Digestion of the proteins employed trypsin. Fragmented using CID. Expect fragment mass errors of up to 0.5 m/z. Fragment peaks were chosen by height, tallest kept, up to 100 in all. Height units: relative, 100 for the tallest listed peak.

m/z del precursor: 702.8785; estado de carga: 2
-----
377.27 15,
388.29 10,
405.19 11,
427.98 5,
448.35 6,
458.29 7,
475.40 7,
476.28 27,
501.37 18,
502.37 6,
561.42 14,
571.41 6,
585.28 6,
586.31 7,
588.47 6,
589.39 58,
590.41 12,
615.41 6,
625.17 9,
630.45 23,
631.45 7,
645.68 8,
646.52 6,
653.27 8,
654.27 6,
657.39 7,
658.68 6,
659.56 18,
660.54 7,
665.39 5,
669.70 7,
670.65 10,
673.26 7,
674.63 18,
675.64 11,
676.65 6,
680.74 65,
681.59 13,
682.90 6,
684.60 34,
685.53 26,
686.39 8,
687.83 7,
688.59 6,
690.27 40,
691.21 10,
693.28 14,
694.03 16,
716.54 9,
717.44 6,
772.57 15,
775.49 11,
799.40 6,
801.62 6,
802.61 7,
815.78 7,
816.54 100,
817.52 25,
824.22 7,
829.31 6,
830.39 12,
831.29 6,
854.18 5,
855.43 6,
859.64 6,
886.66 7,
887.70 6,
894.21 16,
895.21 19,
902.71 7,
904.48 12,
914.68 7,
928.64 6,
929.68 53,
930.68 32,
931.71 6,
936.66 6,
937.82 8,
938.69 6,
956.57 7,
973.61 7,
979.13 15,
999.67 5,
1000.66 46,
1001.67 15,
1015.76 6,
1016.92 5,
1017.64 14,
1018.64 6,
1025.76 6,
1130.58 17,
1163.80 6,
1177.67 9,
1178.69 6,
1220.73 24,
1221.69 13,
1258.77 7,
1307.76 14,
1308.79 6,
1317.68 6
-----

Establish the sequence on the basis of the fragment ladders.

Precursor neutral mass is 1403.742 Da (m/z 702.8785, charge state 2+).

y series read C-terminus first; origin at water plus a proton (19.018):
y ion 388.29: +369.27 = an unassigned stretch
y ion 501.37: +113.08 = L/I
y ion 630.45: +129.08 = E
y ion 816.54: +186.09 = W
y ion 929.68: +113.14 = L/I
y ion 1000.66: +70.98 = A
y ion 1163.80: +163.14 = Y
y ion 1220.73: +56.93 = G
y ion 1307.76: +87.03 = S
Taking the last y ion from MH+ leaves 96.99 = P

b ladder, read from the N-terminal end, beginning with a proton (1.007):
b ion 405.19: +404.18 = an unassigned stretch
b ion 476.28: +71.09 = A
b ion 589.39: +113.11 = L/I
b ion 775.49: +186.10 = W
b ion 904.48: +128.99 = E
b ion 1017.64: +113.16 = L/I
b ion 1130.58: +112.94 = L/I
b ion 1258.77: +128.19 = K/Q
What remains between the final b ion and the whole peptide (MH+, less water)? 127.97 = K/Q

The spectrum matches PSGYAIWELIQK, whose calculated mass is 1403.745 Da. The masses do not tell L from I or K from Q, so that choice is not read from the ladders.

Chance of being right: 0.99
Peaks accounted for: 377.27: a4; 388.29: y3; 405.19: b4; 448.35: a5; 458.29: b5-H2O; 476.28: b5; 501.37: y4; 502.37: y4 M+1; 571.41: b6-H2O; 589.39: b6; 590.41: b6 M+1; 630.45: y5; 631.45: y5 M+1; 694.03: precursor-H2O(2+); 775.49: b7; 816.54: y6; 817.52: y6 M+1; 904.48: b8; 929.68: y7; 930.68: y7 M+1; 1000.66: y8; 1001.67: y8 M+1; 1017.64: b9; 1018.64: b9 M+1; 1130.58: b10; 1163.80: y9; 1220.73: y10; 1221.69: y10 M+1; 1258.77: b11; 1307.76: y11; 1308.79: y11 M+1